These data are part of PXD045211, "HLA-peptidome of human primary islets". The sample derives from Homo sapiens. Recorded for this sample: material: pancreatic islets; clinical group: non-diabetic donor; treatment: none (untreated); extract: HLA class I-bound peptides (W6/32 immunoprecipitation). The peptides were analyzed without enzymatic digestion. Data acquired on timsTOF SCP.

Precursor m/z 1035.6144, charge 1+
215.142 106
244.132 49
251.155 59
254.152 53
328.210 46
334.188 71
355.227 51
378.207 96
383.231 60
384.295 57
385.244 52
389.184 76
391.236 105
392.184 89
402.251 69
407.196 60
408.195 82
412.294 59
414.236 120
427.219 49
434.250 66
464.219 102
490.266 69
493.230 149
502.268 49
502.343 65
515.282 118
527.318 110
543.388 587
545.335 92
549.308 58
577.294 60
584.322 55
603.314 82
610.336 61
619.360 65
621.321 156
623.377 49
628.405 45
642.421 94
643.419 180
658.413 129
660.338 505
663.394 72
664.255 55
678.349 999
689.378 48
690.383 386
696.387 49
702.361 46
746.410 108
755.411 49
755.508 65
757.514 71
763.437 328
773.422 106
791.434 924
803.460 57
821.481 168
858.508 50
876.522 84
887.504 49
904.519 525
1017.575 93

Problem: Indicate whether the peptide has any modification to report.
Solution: Modifications to report: none.

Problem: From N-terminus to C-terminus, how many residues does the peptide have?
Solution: It has 9 residues.

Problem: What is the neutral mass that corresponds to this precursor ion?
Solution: 1034.607 Da, where the mass equals 1 times (m/z − 1.00728).

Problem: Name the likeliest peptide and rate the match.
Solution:
- TLYDKGLLL (99%)

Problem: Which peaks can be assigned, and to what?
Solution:
- b(2), 215.14
- internal DK, 244.13
- b(3), 378.21
- internal LYD, 392.18
- internal YDK, 407.20
- internal KGLL, 412.29
- internal DKGL, 414.24
- internal YDKG, 464.22
- b(4), 493.23
- y(5), 543.39
- b(5)-H2O, 603.31
- b(5), 621.32
- y(6), 658.41
- b(6)-H2O, 660.34
- b(6), 678.35
- a(7), 763.44
- b(7)-H2O, 773.42
- b(7), 791.43
- y(7)-H2O, 803.46
- y(7), 821.48
- a(8), 876.52
- b(8)-NH3, 887.50
- b(8), 904.52

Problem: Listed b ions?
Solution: b2, b3, b4, b5, b6, b7 and b8.